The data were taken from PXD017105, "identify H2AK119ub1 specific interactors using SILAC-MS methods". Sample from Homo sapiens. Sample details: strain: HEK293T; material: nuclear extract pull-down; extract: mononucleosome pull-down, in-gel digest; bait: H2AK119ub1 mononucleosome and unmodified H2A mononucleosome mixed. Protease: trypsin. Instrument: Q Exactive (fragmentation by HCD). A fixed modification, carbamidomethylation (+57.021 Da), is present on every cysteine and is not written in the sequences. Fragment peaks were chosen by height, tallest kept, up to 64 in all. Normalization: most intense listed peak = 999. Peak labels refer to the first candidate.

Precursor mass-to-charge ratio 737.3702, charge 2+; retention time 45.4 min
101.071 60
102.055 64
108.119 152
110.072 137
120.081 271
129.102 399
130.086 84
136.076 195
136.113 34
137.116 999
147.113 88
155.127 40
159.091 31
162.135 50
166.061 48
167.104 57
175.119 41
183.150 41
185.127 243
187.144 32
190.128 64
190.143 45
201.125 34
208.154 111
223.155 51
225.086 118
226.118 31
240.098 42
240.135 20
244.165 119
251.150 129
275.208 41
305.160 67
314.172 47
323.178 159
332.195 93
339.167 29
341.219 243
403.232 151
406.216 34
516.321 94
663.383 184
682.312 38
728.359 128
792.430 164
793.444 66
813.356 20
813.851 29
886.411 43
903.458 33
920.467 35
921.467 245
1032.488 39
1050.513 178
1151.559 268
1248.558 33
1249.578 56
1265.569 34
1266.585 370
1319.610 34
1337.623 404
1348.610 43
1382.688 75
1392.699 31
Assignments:
imm. E: 102.055
imm. F: 120.081
y1: 185.127
b2-H2O: 190.143
b2: 208.154
b3: 323.178
y2: 332.195
y3: 403.232
b4-H2O: 406.216
y4: 516.321
y5: 663.383
b6: 682.312
parent-H2O^2: 728.359
y6: 792.430
y7-H2O: 903.458
y7: 921.467
y8: 1050.513
y9: 1151.559
y10: 1266.585
y11-H2O: 1319.610
y11: 1337.623
Assignment: K[Label:13C(6)15N(2)]ADTEEEFLAFR[Label:13C(6)15N(4)], 0.99
Mods: a heavy SILAC label on K1 and a heavy SILAC label on R12
Molecular formula: C53[13C]12H98N10[15N]6O22
Theoretical neutral mass: 1472.7266 Da
Bond coverage: 11 of 11
Taxon: Homo sapiens